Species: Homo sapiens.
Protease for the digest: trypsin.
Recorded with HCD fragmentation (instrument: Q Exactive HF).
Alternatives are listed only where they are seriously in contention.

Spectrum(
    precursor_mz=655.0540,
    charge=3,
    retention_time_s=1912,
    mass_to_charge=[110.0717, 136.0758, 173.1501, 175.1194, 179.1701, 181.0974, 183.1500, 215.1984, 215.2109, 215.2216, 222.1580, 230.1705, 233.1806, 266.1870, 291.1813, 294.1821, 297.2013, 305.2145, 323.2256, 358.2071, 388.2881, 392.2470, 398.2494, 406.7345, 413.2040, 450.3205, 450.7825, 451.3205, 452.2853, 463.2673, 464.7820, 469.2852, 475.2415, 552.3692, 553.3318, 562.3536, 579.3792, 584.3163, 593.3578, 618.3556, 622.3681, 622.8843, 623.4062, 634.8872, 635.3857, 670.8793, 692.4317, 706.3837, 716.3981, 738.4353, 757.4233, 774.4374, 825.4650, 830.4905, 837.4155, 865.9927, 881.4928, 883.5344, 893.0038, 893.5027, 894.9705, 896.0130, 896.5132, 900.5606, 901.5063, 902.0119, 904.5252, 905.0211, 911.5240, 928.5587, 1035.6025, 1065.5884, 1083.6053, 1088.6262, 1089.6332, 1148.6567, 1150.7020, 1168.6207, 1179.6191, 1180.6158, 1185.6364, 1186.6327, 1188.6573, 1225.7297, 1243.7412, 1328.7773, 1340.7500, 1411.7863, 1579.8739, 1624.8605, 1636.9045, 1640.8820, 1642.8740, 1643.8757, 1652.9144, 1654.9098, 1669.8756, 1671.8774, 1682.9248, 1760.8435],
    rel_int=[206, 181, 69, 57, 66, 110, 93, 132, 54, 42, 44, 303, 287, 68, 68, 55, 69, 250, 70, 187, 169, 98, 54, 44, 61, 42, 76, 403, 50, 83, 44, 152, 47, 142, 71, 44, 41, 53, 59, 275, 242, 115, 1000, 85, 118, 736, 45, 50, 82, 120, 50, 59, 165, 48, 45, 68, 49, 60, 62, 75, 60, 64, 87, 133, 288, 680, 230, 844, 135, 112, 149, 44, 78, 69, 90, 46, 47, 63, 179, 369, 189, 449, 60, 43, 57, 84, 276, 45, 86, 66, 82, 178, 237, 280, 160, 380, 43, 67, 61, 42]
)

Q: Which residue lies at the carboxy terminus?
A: Lysine (K)

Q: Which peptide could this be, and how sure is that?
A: (tmtpro)-SSRPPVPISN(deam)ATK(tmtpro)
Certainty: 99%

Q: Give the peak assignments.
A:
ion	m/z
int(PPV)	294.1821
intact tag	305.2145
b4-NH3²⁺	358.2071
b1	392.2470
b5-NH3²⁺	406.7345
int(PISN(deam))	413.2040
y1	451.3205
b6²⁺	464.7820
y2	552.3692
b3-NH3	618.3556
y3	623.4062
b3	635.3857
b10²⁺	670.8793
y4	738.4353
y5	825.4650
a6	900.5606
b6-NH3	911.5240
b6	928.5587
y7	1035.6025
b9	1225.7297
y10	1328.7773
b10	1340.7500
b11	1411.7863

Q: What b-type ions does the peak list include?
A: b1, b3, b6, b9, b10 and b11.

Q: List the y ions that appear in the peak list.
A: y1, y2, y3, y4, y5, y7 and y10.